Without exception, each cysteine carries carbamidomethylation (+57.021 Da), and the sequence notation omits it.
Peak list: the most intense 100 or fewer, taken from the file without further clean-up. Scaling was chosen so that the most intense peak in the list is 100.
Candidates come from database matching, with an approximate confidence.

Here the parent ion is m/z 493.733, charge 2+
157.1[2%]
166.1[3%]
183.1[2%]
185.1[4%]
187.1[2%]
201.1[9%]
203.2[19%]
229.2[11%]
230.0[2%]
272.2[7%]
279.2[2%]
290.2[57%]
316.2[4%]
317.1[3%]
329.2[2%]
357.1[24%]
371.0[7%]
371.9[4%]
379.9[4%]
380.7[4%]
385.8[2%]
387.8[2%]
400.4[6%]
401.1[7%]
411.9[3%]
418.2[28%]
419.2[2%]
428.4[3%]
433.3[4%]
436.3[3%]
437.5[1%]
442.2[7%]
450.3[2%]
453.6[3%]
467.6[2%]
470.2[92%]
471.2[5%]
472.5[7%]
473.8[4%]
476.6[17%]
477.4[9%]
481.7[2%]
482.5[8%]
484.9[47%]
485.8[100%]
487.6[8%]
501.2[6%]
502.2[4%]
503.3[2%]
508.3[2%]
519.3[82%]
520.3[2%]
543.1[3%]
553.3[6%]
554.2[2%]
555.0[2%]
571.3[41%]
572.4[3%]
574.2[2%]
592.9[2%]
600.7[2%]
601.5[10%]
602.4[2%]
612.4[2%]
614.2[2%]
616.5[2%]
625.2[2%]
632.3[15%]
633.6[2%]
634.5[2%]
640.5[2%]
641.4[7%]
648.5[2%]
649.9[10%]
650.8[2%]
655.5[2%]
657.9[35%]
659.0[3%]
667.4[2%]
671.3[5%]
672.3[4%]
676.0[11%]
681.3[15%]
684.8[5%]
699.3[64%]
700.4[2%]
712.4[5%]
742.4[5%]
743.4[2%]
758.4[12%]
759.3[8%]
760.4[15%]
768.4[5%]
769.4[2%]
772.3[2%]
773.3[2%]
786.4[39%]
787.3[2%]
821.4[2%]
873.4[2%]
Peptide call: IDSPGHVDF (about even); or ISDEGRYF (less likely); or IDSPGVHDF (less likely)
Measured neutral mass: 985.451 Da
Marked peaks for the leading candidate:
b(5): 470.2
p-H2O^2: 484.9
y(7): 758.4
b(2): 229.2
a(2): 201.1
y(6): 671.3
b(5) iso1: 471.2
b(3): 316.2
y(1): 166.1
y(8): 873.4
b(8): 821.4

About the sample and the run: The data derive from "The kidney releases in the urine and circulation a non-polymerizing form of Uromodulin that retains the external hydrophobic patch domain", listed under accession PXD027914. The analysed material came from Homo sapiens. Conditions of this sample: method: Orbitrap Fusion Lumos, chymotrypsin digest, CID. Enzymatic digestion was performed using chymotrypsin. Spectra were acquired by CID fragmentation. Fragments were measured at unit resolution, so match them within 0.5 m/z.